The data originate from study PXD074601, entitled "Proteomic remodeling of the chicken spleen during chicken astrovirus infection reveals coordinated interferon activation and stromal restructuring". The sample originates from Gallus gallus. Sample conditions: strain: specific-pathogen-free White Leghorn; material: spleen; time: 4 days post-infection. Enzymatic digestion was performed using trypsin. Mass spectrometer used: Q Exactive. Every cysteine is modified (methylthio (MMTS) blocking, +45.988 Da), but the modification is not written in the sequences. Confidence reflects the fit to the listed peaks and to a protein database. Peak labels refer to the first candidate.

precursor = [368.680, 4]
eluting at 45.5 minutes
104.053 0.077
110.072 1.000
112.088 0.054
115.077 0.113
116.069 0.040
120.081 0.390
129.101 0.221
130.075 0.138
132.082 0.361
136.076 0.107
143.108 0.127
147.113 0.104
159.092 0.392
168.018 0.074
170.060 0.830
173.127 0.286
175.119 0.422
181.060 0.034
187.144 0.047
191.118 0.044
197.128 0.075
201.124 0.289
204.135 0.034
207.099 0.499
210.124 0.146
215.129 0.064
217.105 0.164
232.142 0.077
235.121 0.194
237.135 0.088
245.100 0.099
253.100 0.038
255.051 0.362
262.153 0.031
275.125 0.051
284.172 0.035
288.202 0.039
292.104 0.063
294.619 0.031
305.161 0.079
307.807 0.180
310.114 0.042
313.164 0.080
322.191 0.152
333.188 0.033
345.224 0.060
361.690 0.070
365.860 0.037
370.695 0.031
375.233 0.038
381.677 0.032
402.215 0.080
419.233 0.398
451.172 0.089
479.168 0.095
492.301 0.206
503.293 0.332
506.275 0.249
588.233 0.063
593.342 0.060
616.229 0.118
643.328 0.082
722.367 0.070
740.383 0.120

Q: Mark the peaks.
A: 175.119 y1; 322.191 y2; 419.233 y3; 210.124 y3²⁺; 506.275 y4; 643.328 y5; 740.383 y6; 370.695 y6²⁺; 305.161 y2-NH3; 402.215 y3-NH3; 313.164 y5-H2O²⁺; 722.367 y6-H2O; 361.690 y6-H2O²⁺; 310.114 int(GDH); 110.072 imm H; 112.088 imm R-NH3; 120.081 imm F; 159.092 imm W

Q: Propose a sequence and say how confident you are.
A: WGDHHVPHSPFR
Posterior probability: 0.99

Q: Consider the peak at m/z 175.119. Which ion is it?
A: The identity of the m/z 175.119 peak is y1: the last residue (R), charge 1+.

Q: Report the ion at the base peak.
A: m/z: 110.072 | Ion: imm H | Description: the immonium ion of histidine

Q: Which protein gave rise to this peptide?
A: Filamin (Q90WF1), residues 2595 to 2606.

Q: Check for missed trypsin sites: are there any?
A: None were missed.